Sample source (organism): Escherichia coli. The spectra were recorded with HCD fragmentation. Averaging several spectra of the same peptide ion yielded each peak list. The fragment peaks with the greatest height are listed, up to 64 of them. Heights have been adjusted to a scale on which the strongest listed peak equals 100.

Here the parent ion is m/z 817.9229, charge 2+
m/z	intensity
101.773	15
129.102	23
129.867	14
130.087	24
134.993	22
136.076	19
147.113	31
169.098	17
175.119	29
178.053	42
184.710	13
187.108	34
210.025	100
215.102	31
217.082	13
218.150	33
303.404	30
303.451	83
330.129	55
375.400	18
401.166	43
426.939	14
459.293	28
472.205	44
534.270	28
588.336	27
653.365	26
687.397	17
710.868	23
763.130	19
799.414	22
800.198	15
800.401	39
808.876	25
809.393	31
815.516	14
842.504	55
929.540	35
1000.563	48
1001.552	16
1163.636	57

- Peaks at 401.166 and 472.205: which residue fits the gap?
  Observed difference: 71.039. Matching residue: alanine (A). Residue mass: 71.037.

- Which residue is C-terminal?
  Lysine (K).

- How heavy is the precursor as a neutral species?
  1633.831 Da = 2 × (m/z − 1.00728).

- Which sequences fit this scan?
  DVDAAYANKVELQAK
Reliability: confident

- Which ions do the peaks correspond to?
  129.102 y1-18; 130.087 y1-17; 136.076 imm Y; 147.113 y1; 187.108 a2; 215.102 b2; 218.150 y2; 330.129 b3; 401.166 b4; 459.293 y4; 472.205 b5; 588.336 y5; 653.365 y12^2; 687.397 y6; 710.868 y13^2; 809.393 parent-17^2; 929.540 y8; 1000.563 y9; 1001.552 y9 13C; 1163.636 y10

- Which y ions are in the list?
  y1, y2, y4, y5, y6, y8, y9, y10, y12 and y13.